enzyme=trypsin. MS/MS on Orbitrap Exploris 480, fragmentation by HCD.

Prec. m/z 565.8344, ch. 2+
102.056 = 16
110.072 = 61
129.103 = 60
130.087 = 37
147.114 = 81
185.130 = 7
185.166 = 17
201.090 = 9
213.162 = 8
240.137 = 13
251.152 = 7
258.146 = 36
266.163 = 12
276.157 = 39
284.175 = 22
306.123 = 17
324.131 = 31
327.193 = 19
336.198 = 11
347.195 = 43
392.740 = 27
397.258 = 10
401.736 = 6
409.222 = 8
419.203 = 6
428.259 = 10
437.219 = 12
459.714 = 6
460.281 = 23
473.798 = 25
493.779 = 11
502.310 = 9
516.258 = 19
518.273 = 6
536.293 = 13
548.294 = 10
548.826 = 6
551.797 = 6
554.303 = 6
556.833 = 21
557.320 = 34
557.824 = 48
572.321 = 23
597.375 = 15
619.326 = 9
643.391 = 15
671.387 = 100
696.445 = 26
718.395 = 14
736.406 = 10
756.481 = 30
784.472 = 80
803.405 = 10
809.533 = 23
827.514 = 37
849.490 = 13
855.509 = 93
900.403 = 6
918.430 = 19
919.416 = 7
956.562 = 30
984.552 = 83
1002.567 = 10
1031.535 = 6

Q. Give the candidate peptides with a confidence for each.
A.
* RGVGTTVLAEK: 99%

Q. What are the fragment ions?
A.
m/z 102.06: immonium E
m/z 129.10: y1-18
m/z 130.09: y1-17
m/z 147.11: y1
m/z 185.13: int LA
m/z 185.17: int VL-28
m/z 201.09: int AE
m/z 213.16: int VL
m/z 258.15: y2-18
m/z 276.16: y2
m/z 327.19: b7-18^2
m/z 336.20: b7^2
m/z 347.20: y3
m/z 392.74: b8^2
m/z 428.26: b9^2
m/z 460.28: y4
m/z 554.30: b6-18
m/z 556.83: parent-18^2
m/z 557.32: parent-17^2
m/z 572.32: b6
m/z 643.39: a7
m/z 671.39: b7
m/z 756.48: a8
m/z 784.47: b8
m/z 827.51: a9
m/z 855.51: b9
m/z 956.56: a10
m/z 984.55: b10
Likely co-fragmented peptide: EGHLVTVLHK, charge 2, m/z 566.83; its peaks: y2 284.18, b3 324.13, y3 397.26, b4 437.22, y5 597.38, y6 696.45, b7 736.41, y7 809.53, b8 849.49